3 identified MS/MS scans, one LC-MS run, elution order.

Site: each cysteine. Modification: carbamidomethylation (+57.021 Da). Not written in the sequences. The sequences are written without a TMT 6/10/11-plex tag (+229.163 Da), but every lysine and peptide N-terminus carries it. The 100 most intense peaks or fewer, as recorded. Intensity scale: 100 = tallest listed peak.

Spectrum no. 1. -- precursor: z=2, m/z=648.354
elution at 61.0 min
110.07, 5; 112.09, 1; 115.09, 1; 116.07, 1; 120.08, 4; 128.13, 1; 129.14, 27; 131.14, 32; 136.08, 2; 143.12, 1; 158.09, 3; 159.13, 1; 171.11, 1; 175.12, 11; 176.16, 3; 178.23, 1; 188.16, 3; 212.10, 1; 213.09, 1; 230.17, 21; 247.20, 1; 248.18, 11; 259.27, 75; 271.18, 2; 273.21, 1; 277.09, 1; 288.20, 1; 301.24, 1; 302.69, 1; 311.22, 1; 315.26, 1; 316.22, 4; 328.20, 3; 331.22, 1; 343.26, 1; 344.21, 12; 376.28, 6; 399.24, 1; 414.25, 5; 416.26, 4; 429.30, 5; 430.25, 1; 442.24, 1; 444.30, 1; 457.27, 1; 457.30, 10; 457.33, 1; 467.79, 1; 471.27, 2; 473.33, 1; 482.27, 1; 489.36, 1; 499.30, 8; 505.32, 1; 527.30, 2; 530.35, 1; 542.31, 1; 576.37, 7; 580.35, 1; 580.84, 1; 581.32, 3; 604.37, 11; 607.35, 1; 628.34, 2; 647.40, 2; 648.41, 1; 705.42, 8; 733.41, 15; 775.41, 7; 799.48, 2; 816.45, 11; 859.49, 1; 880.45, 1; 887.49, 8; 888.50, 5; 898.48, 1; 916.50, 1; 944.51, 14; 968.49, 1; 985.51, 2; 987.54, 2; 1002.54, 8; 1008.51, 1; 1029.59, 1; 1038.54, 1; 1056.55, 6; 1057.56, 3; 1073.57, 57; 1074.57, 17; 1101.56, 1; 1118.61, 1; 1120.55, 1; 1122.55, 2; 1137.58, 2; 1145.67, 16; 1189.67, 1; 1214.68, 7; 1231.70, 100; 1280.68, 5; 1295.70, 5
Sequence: NLFEM[+15.9949]AGLR
Certainty: 99%
Formula: C54[13C]4H95N14[15N]O16S
Taxon: Bacillus subtilis
Peaks accounted for: 112.09 (imm R-NH3), 120.08 (imm F), 128.13 (tag reporter), 129.14 (tag reporter), 131.14 (tag reporter), 158.09 (y1-NH3), 175.12 (y1), 230.17 (tag ion), 271.18 (y2-NH3), 288.20 (y2), 316.22 (a1), 328.20 (y3-NH3), 344.21 (b1), 399.24 (y4-NH3), 416.26 (y4), 429.30 (a2), 457.30 (b2), 499.30 (y5-CH4SO), 576.37 (a3), 604.37 (b3), 628.34 (y6-CH4SO), 705.42 (a4), 733.41 (b4), 775.41 (y7-CH4SO), 816.45 (b5-CH4SO), 880.45 (b5), 888.50 (y8-CH4SO), 944.51 (b7-CH4SO), 1008.51 (b7), 1295.70 (precursor)

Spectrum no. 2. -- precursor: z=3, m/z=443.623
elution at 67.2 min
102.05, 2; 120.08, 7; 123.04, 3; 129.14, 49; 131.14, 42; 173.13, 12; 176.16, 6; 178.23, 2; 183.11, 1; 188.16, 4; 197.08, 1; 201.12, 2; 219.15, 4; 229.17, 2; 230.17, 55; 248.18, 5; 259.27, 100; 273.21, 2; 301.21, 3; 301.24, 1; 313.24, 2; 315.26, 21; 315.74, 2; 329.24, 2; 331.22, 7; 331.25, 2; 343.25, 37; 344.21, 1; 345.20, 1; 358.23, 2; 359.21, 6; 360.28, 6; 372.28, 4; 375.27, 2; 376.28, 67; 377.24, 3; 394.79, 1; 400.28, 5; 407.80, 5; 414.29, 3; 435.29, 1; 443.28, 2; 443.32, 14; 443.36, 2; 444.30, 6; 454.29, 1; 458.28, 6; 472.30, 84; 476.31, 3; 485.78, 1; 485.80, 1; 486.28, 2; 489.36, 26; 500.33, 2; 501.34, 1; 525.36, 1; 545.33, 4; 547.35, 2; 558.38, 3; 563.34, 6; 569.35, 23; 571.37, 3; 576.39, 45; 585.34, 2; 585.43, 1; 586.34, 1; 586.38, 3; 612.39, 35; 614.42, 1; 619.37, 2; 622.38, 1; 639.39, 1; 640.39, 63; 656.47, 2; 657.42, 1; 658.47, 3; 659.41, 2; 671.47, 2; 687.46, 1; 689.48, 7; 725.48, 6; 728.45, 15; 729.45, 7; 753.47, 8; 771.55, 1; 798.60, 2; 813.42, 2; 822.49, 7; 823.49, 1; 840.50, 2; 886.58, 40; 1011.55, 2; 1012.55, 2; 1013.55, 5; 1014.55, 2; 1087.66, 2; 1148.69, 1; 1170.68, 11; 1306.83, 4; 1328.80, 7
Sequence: LEPALSLK
Certainty: 99%
Formula: C56[13C]8H111N11[15N]2O16
Taxon: Bacillus subtilis
Peaks accounted for: 102.05 (imm E), 129.14 (tag reporter), 131.14 (tag reporter), 173.13 (internal-LS-CO), 183.11 (internal-LS-H2O), 201.12 (internal-LS), 230.17 (tag ion), 315.26 (a1), 343.25 (b1), 376.28 (y1), 454.29 (b2-H2O), 472.30 (b2), 489.36 (y2), 558.38 (y3-H2O), 569.35 (b3), 576.39 (y3), 612.39 (a4), 622.38 (b4-H2O), 640.39 (b4), 671.47 (y4-H2O), 689.48 (y4), 725.48 (a5), 753.47 (b5), 822.49 (b6-H2O), 840.50 (b6)

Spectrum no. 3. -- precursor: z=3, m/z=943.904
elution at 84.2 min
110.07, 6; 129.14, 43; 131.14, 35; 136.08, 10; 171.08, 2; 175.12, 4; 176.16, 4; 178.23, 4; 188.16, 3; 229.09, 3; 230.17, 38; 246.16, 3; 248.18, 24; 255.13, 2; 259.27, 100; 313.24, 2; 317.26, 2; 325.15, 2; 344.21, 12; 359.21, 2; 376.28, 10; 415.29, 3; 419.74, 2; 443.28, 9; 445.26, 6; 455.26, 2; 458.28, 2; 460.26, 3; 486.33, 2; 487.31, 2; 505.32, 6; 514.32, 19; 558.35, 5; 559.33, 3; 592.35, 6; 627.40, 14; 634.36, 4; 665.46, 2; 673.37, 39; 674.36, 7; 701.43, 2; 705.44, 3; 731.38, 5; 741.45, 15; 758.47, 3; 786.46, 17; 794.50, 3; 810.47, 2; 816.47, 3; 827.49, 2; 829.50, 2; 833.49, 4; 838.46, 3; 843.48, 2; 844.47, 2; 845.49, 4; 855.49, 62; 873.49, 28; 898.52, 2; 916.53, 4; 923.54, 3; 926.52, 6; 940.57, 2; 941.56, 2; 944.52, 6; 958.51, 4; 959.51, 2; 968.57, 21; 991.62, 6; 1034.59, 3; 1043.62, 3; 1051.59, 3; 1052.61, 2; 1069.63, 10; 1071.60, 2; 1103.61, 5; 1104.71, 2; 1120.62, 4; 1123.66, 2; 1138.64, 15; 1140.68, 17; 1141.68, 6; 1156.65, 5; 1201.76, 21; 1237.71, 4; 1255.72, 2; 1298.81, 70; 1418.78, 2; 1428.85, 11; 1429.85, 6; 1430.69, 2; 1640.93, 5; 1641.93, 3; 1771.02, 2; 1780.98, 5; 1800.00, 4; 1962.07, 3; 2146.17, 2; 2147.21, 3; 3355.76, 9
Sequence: NVALNNLTSVYIPPIKEEK
Certainty: 90%
Formula: C121[13C]12H220N27[15N]3O36
Taxon: Bacillus subtilis
Peaks accounted for: 129.14 (tag reporter), 131.14 (tag reporter), 136.08 (imm Y), 229.09 (internal-NN), 230.17 (tag ion), 344.21 (b1), 376.28 (y1), 415.29 (a2), 443.28 (b2), 455.26 (internal-LNNL), 486.33 (a3), 487.31 (y2-H2O), 505.32 (y2), 514.32 (b3), 627.40 (b4), 634.36 (y3), 665.46 (internal-PPIK), 741.45 (b5), 794.50 (internal-PPIKE), 827.49 (a6), 829.50 (y18^3), 838.46 (b6-NH3), 855.49 (b6), 923.54 (internal-PPIKEE), 940.57 (a7), 968.57 (b7), 991.62 (y4), 1069.63 (b8), 1104.71 (y5), 1138.64 (b9-H2O), 1156.65 (b9), 1201.76 (y6), 1237.71 (b10-H2O), 1255.72 (b10), 1298.81 (y7), 1418.78 (b11)

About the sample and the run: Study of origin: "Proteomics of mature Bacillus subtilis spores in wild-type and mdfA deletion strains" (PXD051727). Sample: Bacillus subtilis PY79. Sample details: strain: PY79; material: mature spores; extract: high pH reversed-phase peptide fraction; fraction: 6. Digestion of the proteins employed trypsin. Acquired on Orbitrap Fusion.